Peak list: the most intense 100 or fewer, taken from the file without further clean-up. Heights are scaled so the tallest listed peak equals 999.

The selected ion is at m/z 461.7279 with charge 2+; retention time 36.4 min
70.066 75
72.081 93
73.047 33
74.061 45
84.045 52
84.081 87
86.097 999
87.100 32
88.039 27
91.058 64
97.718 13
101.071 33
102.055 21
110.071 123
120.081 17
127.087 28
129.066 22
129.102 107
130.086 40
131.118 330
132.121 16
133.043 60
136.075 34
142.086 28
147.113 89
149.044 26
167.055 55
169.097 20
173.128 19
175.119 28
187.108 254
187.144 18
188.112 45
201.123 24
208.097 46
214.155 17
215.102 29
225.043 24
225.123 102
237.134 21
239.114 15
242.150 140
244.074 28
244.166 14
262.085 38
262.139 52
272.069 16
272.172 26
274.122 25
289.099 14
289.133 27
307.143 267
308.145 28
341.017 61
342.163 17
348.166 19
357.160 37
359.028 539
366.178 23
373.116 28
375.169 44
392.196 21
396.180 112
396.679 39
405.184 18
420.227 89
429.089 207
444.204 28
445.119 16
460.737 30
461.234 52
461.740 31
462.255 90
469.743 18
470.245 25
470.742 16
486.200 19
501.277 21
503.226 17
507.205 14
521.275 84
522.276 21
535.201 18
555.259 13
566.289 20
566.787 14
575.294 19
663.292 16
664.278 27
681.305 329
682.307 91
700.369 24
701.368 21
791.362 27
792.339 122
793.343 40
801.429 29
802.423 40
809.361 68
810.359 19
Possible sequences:
1. LQC(cam)TLC(cam)K: 99%
PTMs: carbamidomethylation on C3 and carbamidomethylation on C6 | Cleavages seen: 6 of 6 | Stretches of unproven order: none
Peak annotations: immonium T (74.061), immonium Q-17 (84.045), immonium K-17 (84.081), immonium L/I (86.097), immonium L/I M+1 (87.100), immonium Q (101.071), y1-18 (129.102), y1-17 (130.086), immonium C(cam) (133.043), y1 (147.113), a2 (214.155), b2-17 (225.123), b2 (242.150), int(C(cam)T-18) (244.074), int(C(cam)T) (262.085), int(LC(cam)) (274.122), int(QC(cam)) (289.099), y2-18 (289.133), y2 (307.143), y2 M+1 (308.145), int(C(cam)TL-18) (357.160), int(C(cam)TL) (375.169), y6-18^2 (396.180), y6-18^2 M+1 (396.679), y6^2 (405.184), y3 (420.227), b4-17 (486.200), b4 (503.226), y4 (521.275), y4 M+1 (522.276), int(C(cam)TLC(cam)) (535.201), y5-18 (663.292), y5-17 (664.278), y5 (681.305), y5 M+1 (682.307), y6-17 (792.339), y6-17 M+1 (793.343), y6 (809.361), y6 M+1 (810.359)

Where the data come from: The biological material was derived from Drosophila melanogaster. Whole flies lysed, anti-GFP immunoprecipitation (uMACS), methanol/ammonium acetate precipitation, reduction-alkylation, trypsin digestion; nanoLC C18 reversed-phase, Q Exactive Plus, positive mode DDA, HCD; spectral counting. Experimental condition: material: whole adult flies; extract: anti-GFP immunoprecipitate. Digestion was done with trypsin.